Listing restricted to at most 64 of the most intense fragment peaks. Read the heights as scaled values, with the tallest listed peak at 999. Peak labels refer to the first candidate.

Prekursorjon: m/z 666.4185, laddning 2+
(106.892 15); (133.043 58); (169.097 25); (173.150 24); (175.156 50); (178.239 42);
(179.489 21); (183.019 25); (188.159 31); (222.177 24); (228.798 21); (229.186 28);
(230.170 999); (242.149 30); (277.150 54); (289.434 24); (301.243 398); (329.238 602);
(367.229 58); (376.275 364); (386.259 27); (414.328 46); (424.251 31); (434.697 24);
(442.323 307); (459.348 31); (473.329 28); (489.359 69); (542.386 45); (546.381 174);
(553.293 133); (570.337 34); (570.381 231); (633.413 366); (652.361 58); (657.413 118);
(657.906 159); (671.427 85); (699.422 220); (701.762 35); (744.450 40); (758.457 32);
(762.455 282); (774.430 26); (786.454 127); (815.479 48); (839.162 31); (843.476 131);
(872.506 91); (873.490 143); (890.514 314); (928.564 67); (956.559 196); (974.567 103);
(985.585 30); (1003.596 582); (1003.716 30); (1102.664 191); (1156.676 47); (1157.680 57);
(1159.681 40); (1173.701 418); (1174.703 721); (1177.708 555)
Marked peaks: 376.275 y1 +K[TMT6plex] | 489.359 y2 +L | 546.381 y3 +G | 633.413 y4 +S | 762.455 y5 +E | 890.514 y6 +Q | 1003.596 y7 +L | 329.238 b1 +[TMT6plex]-V | 442.323 b2 +L | 570.381 b3 +Q | 699.422 b4 +E | 786.454 b5 +S | 843.476 b6 +G | 956.559 b7 +L | 744.450 y5-H2O | 872.506 y6-H2O | 873.490 y6-NH3 | 985.585 y7-H2O | 301.243 a1 | 414.328 a2 | 542.386 a3 | 671.427 a4 | 758.457 a5 | 815.479 a6 | 928.564 a7 | 657.413 parent-H2O²⁺ | 657.906 parent-NH3²⁺ | 242.149 internal LQ | 230.170 tag ion
Match: [TMT6plex]-VLQESGLK[TMT6plex]
Match confidence: firm
PTMs: a TMT 6/10/11-plex tag on the N-terminus and a TMT 6/10/11-plex tag on K8
Chemical formula: C54[13C]8H108N12[15N]2O17
Calculated mass: 1330.8226 Da
Precursor mass error: -0.1 ppm
Explained intensity: 67%
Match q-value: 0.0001
Species: Felis catus
Observed mass: 1330.822 Da
Order not fixed by the main ion series: none

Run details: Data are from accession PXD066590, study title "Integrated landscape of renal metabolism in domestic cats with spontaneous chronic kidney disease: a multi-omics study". Sample species: Felis catus. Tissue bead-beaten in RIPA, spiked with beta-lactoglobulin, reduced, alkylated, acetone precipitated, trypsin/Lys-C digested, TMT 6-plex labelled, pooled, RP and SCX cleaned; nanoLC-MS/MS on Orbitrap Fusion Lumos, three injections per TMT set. Proteins were proteolysed with trypsin. Acquired on Orbitrap Fusion Lumos.